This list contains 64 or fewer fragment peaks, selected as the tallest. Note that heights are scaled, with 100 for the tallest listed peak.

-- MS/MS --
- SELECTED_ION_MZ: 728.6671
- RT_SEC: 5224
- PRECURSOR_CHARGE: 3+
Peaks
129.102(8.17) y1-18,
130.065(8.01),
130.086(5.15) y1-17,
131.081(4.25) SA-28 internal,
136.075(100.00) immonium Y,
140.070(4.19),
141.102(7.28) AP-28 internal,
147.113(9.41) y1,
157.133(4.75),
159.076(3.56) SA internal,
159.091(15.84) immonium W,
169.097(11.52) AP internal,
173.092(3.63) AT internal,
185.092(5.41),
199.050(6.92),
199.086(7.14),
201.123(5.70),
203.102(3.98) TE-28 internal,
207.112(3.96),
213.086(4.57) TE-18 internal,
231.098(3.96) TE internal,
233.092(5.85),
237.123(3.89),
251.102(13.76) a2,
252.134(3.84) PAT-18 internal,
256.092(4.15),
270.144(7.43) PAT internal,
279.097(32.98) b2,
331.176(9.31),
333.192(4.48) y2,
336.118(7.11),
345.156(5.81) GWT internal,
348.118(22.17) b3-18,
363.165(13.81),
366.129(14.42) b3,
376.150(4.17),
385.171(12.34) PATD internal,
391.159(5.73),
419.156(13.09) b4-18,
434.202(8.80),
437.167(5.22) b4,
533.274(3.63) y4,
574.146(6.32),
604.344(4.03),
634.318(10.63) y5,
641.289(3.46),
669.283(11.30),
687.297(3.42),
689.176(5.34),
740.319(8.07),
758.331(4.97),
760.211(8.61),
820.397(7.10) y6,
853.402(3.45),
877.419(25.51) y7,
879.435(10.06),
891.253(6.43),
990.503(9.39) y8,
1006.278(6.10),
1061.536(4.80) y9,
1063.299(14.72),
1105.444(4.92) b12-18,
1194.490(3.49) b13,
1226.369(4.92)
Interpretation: YDSAPATDGSGTALGWTEAWK [favoured, 75%] or something else [outside chance, 25%]
Observed mass: 2182.979 Da

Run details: The analysed material came from Marchantia polymorpha. Protease used: trypsin. The instrument in this experiment was Orbitrap Exploris 480; ions were fragmented by HCD.